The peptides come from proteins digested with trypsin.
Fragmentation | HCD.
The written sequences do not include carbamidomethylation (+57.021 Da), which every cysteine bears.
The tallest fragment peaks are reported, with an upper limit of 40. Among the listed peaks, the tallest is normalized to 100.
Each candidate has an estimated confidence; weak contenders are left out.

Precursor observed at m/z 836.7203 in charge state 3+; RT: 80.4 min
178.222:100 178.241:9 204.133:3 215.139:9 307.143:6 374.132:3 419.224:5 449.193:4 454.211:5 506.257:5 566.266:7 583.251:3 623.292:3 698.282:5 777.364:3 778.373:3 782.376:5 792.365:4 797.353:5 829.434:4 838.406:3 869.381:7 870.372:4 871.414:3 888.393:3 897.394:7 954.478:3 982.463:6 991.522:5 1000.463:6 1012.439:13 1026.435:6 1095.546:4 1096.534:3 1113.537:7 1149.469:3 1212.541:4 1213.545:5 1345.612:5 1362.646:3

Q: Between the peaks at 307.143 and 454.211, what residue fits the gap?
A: gap=147.068; residue=phenylalanine (F); residue mass=147.068

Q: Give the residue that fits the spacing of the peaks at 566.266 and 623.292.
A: Spacing 57.026 -> glycine (G), residue mass 57.021.

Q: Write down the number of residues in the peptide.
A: A total of 23 residues.

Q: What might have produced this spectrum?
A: GNHSAVGPGINYETVSQVDEFCK
Reliability: firm
Could also be: n/a

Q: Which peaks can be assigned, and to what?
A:
* 1012.439 = y8
* 566.266 = b6
* 307.143 = y2
* 797.353 = y6
* 454.211 = y3
* 698.282 = y5
* 1213.545 = y10 13C
* 1212.541 = y10
* 792.365 = b16++
* 449.193 = b5-H2O
* 583.251 = y4
* 777.364 = b9
* 623.292 = b7

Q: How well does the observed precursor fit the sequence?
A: +0.1 ppm, based on a calculated m/z of 836.7202.

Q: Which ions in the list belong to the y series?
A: y2, y3, y4, y5, y6, y8 and y10.

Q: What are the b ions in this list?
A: b6, b7, b9 and b16.

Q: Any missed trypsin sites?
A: Zero.